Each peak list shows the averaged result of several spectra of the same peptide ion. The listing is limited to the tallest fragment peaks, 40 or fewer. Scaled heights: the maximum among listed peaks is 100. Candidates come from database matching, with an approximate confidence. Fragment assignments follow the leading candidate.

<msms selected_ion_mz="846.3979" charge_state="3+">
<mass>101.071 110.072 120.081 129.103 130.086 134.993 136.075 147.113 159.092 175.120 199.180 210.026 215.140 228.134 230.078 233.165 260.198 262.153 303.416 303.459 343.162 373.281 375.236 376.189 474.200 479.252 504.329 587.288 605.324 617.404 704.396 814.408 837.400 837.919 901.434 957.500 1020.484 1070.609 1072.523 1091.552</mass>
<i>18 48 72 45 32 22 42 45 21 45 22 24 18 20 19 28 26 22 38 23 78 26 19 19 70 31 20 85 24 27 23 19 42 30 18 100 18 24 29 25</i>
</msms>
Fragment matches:
y1: 175.120
y2: 262.153
y3: 375.236
y8: 957.500
y8++: 479.252
y9: 1072.523
b3: 376.189
a2: 233.165
Q immonium: 101.071
F immonium: 120.081
Likeliest peptide: FLDAVNFVN[Deamidated]GNSDADPEQEVISR (60%); or FLDAVN[Deamidated]FVNGNSDADPEQEVISR (15%); or FLDAVNFVNGN[Deamidated]SDADPEQEVISR (15%)

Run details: The sample was obtained from Escherichia coli. Which fragmentation method? HCD.